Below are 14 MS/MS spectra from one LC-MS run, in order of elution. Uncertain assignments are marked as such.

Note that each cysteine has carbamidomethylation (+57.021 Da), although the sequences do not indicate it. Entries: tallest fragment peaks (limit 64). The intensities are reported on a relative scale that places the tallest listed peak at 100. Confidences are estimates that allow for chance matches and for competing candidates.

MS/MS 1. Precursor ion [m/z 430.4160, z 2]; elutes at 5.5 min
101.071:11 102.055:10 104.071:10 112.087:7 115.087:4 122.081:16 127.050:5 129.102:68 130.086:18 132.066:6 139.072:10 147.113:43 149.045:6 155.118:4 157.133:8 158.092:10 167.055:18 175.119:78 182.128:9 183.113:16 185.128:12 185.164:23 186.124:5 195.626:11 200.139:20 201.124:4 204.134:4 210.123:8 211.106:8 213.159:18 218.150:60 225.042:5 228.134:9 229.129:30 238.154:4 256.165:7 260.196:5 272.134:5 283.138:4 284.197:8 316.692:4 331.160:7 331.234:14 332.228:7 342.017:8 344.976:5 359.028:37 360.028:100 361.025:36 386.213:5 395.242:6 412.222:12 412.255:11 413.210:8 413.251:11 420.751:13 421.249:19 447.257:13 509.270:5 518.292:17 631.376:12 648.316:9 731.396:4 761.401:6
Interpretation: unidentified

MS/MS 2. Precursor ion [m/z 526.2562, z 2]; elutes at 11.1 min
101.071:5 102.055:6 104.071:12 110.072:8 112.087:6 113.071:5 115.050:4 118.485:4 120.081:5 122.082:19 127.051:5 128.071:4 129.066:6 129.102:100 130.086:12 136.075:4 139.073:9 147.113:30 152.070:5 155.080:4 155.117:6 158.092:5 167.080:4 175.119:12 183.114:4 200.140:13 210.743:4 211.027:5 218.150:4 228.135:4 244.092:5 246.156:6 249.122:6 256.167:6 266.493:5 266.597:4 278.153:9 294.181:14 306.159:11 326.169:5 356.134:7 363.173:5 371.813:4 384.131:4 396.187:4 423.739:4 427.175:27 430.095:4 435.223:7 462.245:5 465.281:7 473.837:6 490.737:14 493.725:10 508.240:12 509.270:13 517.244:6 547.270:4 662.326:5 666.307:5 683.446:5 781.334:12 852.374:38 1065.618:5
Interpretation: AKADENEFK
Certainty: highly likely, 95%
Mods: none; Intensity explained: 43%; Bonds covered: 6 of 8; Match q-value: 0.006; Stretches of unproven order: E5-E7
Interpreted peaks: 102.06 E immonium; 120.08 F immonium; 129.10 y1-H2O; 130.09 y1-NH3; 147.11 y1; 183.11 b2-NH3; 200.14 b2; 249.12 b5-H2O(2+); 294.18 y2; 490.74 y8(2+); 666.31 y5; 781.33 y6; 852.37 y7

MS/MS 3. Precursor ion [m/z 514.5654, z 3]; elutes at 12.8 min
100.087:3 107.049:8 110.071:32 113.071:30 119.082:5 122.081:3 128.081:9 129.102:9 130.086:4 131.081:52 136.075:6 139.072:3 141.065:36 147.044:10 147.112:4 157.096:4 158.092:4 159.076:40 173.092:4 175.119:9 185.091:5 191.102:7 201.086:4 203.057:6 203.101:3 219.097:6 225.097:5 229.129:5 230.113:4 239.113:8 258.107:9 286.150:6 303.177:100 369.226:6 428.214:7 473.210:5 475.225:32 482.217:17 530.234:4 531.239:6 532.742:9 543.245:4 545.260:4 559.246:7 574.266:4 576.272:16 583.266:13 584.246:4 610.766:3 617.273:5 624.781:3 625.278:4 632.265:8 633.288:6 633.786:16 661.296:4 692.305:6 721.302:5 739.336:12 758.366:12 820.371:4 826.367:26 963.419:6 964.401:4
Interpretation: none found

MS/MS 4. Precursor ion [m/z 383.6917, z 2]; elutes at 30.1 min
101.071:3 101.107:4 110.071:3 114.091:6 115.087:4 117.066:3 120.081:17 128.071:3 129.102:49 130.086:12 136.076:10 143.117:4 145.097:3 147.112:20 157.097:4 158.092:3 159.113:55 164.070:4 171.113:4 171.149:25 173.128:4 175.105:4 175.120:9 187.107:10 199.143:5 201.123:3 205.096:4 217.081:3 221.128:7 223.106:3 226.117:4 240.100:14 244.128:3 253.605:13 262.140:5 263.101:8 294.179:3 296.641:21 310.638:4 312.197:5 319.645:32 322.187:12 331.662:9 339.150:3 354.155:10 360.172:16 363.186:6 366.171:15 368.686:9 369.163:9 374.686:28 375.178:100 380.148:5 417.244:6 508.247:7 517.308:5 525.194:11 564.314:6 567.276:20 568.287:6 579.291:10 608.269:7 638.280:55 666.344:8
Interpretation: unassigned

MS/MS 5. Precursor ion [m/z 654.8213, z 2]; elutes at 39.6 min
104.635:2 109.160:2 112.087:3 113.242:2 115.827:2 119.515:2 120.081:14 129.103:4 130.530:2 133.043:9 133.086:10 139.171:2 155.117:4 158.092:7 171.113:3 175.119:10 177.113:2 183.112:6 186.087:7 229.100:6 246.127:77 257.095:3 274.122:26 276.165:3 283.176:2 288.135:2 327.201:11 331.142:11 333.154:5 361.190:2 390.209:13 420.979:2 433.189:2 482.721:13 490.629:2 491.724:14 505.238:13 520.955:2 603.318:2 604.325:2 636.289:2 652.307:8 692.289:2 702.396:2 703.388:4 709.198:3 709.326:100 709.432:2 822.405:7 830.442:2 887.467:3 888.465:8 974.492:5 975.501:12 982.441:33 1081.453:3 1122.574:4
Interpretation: AVGVLMCSRCR
Certainty: less likely, 30%
Interpreted peaks: 112.09 R-NH3 immonium; 133.04 C(cam) immonium; 158.09 y1-NH3; 171.11 b2; 175.12 y1; 327.20 b4; 482.72 y7-H2O(2+); 491.72 y7(2+); 974.49 b9; 982.44 y7

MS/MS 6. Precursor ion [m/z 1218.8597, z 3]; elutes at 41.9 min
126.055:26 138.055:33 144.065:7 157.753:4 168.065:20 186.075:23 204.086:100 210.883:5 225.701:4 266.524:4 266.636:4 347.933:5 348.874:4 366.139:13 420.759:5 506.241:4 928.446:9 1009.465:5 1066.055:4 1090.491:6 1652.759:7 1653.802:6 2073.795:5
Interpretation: none found

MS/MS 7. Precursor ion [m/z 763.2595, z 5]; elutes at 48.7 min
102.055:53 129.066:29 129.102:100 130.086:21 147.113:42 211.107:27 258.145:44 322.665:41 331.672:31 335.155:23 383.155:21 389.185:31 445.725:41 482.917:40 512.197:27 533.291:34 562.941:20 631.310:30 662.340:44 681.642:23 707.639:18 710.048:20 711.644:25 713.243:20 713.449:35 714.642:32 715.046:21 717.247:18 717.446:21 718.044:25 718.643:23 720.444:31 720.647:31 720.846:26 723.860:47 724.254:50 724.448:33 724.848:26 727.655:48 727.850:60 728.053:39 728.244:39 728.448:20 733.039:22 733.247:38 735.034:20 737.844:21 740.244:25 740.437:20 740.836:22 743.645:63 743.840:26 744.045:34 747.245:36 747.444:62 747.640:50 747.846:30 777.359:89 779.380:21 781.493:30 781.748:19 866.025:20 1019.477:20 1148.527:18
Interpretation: unassigned

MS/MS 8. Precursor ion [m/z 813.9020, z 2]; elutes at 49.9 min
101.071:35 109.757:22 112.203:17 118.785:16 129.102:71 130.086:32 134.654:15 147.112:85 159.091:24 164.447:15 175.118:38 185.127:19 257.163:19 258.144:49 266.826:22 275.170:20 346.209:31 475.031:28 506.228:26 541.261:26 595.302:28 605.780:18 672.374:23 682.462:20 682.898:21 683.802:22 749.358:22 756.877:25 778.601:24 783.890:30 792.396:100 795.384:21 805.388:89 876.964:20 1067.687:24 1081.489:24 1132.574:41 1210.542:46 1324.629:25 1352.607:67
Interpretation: unidentified

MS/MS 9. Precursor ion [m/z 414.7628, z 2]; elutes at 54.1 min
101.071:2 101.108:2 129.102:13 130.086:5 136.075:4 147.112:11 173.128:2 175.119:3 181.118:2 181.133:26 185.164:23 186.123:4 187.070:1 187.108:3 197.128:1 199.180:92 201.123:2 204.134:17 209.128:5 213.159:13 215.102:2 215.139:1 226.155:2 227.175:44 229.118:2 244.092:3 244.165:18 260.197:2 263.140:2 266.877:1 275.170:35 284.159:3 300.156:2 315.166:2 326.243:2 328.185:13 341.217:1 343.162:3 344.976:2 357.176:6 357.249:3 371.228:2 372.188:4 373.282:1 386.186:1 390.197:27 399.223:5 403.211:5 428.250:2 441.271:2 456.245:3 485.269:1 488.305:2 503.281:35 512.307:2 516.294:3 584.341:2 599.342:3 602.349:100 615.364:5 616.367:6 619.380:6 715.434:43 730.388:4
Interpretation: ILVLDAGK
Certainty: almost certain, 99%
Mods: none; Intensity explained: 79%; Bonds covered: 7 of 7; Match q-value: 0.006; Stretches of unproven order: none
Interpreted peaks: 101.11 K immonium; 129.10 y1-H2O; 130.09 y1-NH3; 147.11 y1; 185.16 int. LV-CO; 186.12 y2-H2O; 187.07 int. DA; 187.11 y2-NH3; 199.18 a2; 201.12 int. LD-CO; 204.13 y2; 213.16 int. LV; 227.18 b2; 229.12 int. LD; 244.09 int. DAG; 275.17 y3; 300.16 int. LDA; 326.24 b3; 328.19 int. VLD; 357.18 int. LDAG; 372.19 y4-H2O; 390.20 y4; 399.22 int. VLDA; 441.27 int. LVLD; 485.27 y5-H2O; 503.28 y5; 584.34 y6-H2O; 602.35 y6; 715.43 y7
Another precursor seems to contribute: VDVIPMR, 2+, precursor 415.23. Ions: 175.12 y1; 215.10 b2; 403.21 y3; 516.29 y4; 615.36 y5; 730.39 y6

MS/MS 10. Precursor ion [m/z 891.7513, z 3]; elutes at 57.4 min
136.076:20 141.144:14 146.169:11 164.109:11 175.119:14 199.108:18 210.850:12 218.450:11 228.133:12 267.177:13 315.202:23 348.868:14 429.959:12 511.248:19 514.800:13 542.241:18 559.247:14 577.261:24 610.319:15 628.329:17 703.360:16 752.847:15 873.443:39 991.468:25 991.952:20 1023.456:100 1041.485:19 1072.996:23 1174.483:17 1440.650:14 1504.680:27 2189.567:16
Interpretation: TPASTAVPYSGHPASSM(+15.99)TPNPSVNMR
Certainty: about even, 60%
Interpreted peaks: 136.08 Y immonium; 175.12 y1; 199.11 b2; 511.25 b6-H2O; 610.32 b7-H2O; 628.33 b7; 703.36 y6; 752.85 y14(2+); 991.47 y19-CH4SO(2+); 1023.46 y19(2+); 1073.00 y20(2+); 1504.68 y14

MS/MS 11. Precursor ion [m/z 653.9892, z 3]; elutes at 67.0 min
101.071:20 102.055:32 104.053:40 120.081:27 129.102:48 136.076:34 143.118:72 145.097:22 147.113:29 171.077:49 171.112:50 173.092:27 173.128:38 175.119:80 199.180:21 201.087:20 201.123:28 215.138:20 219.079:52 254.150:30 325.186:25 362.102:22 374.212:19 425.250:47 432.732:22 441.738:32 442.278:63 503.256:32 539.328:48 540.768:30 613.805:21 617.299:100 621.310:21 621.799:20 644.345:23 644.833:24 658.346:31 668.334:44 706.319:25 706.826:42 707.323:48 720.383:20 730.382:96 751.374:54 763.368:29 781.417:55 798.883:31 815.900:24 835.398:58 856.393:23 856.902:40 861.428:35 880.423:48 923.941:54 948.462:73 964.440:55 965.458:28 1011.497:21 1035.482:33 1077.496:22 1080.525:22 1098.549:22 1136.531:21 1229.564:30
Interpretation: DRPPTTLTESMLNEQAR with an M+1 precursor
Certainty: highly likely, 90%
Mods: none; Intensity explained: 35%; Bonds covered: 10 of 16; Stretches of unproven order: D1-T6, Q15-A16
Interpreted peaks: 101.07 Q immonium; 102.06 E immonium; 104.05 M immonium; 175.12 y1; 374.21 y3; 432.73 b8-H2O(2+); 441.74 b8(2+); 503.26 y4; 540.77 b10-H2O(2+); 617.30 y5; 668.33 b6; 730.38 y6; 781.42 b7; 861.43 y7; 948.46 y8; 1011.50 b9; 1077.50 y9; 1080.53 b10-H2O; 1098.55 b10; 1229.56 b11
Another precursor seems to contribute: GLTAEDVNNAFR, 2+, precursor 653.82. Ions: 171.11 b2; 621.31 y5; 835.40 y7; 964.44 y8; 1035.48 y9; 1136.53 y10

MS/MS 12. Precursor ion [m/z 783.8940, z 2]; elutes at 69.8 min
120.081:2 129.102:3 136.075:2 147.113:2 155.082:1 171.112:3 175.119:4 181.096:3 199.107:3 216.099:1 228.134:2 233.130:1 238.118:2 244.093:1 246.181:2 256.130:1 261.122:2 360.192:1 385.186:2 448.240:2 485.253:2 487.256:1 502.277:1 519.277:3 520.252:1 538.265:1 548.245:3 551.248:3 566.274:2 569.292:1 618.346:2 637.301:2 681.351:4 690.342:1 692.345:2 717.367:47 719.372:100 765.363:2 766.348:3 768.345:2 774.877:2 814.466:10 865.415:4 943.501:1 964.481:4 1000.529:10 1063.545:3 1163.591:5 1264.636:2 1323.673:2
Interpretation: unknown

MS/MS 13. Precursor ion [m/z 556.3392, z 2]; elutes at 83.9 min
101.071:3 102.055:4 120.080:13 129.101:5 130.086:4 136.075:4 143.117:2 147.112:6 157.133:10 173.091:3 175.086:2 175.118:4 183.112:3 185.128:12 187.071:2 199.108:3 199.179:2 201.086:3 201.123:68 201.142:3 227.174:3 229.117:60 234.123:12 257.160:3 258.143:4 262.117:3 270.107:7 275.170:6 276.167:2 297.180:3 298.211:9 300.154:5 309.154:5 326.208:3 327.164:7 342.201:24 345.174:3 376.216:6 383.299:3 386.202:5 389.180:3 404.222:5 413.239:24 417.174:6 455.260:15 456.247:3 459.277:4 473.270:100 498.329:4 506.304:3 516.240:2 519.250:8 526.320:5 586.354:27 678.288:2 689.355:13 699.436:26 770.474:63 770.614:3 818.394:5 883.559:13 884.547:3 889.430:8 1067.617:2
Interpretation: no confident match

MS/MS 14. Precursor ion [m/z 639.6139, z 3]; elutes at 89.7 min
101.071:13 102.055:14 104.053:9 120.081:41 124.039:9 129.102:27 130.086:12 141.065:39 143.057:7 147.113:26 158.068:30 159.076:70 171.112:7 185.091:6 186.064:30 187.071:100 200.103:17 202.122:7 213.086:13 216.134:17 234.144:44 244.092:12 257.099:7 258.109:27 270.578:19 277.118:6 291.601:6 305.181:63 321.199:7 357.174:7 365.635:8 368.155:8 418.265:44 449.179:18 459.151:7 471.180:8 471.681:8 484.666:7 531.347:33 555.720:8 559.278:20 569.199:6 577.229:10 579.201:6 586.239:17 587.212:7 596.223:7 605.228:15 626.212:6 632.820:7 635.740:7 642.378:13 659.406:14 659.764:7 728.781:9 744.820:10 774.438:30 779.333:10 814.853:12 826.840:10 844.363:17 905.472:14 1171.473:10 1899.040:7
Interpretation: unknown

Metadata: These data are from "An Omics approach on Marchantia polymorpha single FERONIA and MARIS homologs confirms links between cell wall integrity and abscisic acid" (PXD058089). Sampled organism(s): Marchantia polymorpha. Experimental condition: run type: fraction series; material: thallus with rhizoids; pooled conditions: Tak-1, Tak-2, Mpfer-1, Mpmri-1; extract: strong cation exchange fractionation; fraction: SCX fraction 6. The protease used was trypsin. The fragmentation method was HCD, and the measurements were made on Q Exactive Plus.